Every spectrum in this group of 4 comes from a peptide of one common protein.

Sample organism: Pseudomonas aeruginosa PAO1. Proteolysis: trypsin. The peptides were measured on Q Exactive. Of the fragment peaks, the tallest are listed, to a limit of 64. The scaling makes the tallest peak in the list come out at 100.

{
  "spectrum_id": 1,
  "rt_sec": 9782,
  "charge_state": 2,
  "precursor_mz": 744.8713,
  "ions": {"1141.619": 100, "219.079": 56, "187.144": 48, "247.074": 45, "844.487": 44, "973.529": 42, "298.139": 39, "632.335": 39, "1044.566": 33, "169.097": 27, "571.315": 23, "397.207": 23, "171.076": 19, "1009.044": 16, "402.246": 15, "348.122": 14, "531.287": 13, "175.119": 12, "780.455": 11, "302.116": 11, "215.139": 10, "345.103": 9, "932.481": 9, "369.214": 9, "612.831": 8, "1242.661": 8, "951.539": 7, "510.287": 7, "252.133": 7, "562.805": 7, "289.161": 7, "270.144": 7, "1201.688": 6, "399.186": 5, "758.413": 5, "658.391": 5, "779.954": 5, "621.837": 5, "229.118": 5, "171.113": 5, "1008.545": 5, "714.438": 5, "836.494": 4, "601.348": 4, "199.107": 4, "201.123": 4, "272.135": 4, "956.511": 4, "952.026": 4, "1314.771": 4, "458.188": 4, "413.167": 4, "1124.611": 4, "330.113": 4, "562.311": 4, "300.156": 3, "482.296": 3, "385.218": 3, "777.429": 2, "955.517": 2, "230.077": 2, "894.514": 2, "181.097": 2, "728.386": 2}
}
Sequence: DMTPAEVLTELNR - 0.99
What each peak is:
ion	m/z
int. PA	169.097
int. TP-CO	171.113
y(1)	175.119
int. TP-H2O	181.097
int. LT-CO	187.144
int. TP	199.107
int. EV-CO	201.123
int. LT	215.139
a(2)	219.079
int. EV	229.118
b(2)	247.074
int. TPA-H2O	252.133
int. TPA	270.144
y(2)-NH3	272.135
y(2)	289.161
int. PAE	298.139
int. AEV	300.156
b(3)-H2O	330.113
b(3)	348.122
y(3)-NH3	385.218
int. PAEV	397.207
int. TPAE	399.186
y(3)	402.246
int. PAEVL	510.287
y(4)	531.287
y(10)-H2O^2	562.311
y(10)-NH3^2	562.805
y(10)^2	571.315
y(11)-H2O^2	612.831
y(11)^2	621.837
y(5)	632.335
y(6)-NH3	728.386
y(7)	844.487
y(8)-H2O	955.517
y(8)-NH3	956.511
y(8)	973.529
y(9)	1044.566
y(10)	1141.619
y(11)	1242.661

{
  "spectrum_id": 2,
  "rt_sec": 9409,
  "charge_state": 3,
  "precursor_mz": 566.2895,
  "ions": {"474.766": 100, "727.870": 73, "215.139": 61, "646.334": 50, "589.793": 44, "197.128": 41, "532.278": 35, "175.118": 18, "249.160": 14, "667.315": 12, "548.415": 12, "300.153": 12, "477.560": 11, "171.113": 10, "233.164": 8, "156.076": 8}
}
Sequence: EIYIDDLREEFVR - 0.99
What each peak is:
ion	m/z
y(1)	175.118
a(2)	215.139
y(7)^2	474.766
y(8)^2	532.278
y(9)^2	589.793
y(10)^2	646.334
y(11)^2	727.870

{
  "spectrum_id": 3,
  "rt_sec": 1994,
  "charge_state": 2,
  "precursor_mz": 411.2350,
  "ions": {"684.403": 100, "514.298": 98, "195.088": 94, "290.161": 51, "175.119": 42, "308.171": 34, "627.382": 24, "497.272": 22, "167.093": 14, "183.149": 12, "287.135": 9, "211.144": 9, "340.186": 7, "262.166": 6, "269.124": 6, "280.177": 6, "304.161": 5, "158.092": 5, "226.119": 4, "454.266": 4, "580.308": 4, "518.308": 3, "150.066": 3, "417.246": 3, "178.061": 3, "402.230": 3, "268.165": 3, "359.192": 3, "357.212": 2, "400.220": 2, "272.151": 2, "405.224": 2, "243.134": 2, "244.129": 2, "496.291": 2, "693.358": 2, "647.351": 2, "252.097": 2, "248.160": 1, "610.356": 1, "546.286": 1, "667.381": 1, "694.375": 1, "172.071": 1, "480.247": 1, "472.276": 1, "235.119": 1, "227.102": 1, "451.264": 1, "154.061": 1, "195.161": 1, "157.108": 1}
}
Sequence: HGIPIER - 0.99
What each peak is:
ion	m/z
y(1)-H2O	157.108
y(1)-NH3	158.092
a(2)	167.093
y(1)	175.119
int. IP-CO	183.149
b(2)	195.088
int. IP	211.144
int. IE	243.134
int. GIP	268.165
a(3)	280.177
y(2)-NH3	287.135
b(3)-H2O	290.161
y(2)	304.161
b(3)	308.171
int. PIE	340.186
y(3)-NH3	400.220
prec-H2O^2	402.230
b(4)	405.224
y(3)	417.246
y(4)-H2O	496.291
y(4)-NH3	497.272
y(4)	514.298
b(5)	518.308
y(5)-NH3	610.356
y(5)	627.382
b(6)	647.351
y(6)-NH3	667.381
y(6)	684.403

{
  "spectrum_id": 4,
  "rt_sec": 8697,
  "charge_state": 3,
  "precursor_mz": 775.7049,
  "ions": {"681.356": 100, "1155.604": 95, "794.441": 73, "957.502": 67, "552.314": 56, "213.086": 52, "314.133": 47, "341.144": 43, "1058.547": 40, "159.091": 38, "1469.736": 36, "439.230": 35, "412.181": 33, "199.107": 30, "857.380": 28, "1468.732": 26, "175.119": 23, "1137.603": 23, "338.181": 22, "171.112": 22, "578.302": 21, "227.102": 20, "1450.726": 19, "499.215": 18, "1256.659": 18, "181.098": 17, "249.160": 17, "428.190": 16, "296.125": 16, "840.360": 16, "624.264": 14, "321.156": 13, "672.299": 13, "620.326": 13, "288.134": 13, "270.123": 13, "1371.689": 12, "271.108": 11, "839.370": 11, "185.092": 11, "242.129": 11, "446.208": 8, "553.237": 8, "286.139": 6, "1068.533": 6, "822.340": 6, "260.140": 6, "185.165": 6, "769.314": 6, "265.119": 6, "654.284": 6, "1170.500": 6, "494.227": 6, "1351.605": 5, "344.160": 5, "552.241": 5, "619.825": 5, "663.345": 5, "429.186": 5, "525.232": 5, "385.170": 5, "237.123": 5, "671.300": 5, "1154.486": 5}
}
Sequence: WTASPENAPDTPTYIELTYR - 0.99
What each peak is:
ion	m/z
imm. W	159.091
int. TP-CO	171.112
y(1)	175.119
int. TP-H2O	181.098
int. SP	185.092
int. TP	199.107
int. PD	213.086
int. PE	227.102
int. TY-CO	237.123
a(2)	260.140
int. TY	265.119
b(2)-H2O	270.123
b(2)	288.134
int. SPE-H2O	296.125
int. SPE	314.133
y(2)-NH3	321.156
y(2)	338.181
int. PEN	341.144
int. ASPE	385.170
int. PENA	412.181
b(4)-H2O	428.190
y(3)	439.230
b(4)	446.208
y(4)	552.314
y(9)^2	578.302
y(10)-H2O^2	619.825
int. PENAPD	624.264
b(6)-H2O	654.284
y(5)-H2O	663.345
b(6)	672.299
y(5)	681.356
b(7)-NH3	769.314
y(6)	794.441
b(8)-H2O	839.370
b(8)-NH3	840.360
b(8)	857.380
y(7)	957.502
y(8)	1058.547
y(9)-H2O	1137.603
y(9)	1155.604
b(11)	1170.500
y(10)	1256.659
y(11)	1371.689
y(12)-H2O	1450.726
y(12)	1468.732
y(12)+i	1469.736

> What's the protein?
Argininosuccinate synthase (argG, Q9HY84).

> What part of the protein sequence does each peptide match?
EIYIDDLREEFVR (59-71), HGIPIER (164-170), WTASPENAPDTPTYIELTYR (208-227), DMTPAEVLTELNR (238-250).

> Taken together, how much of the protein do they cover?
53 out of 405 residues (13%).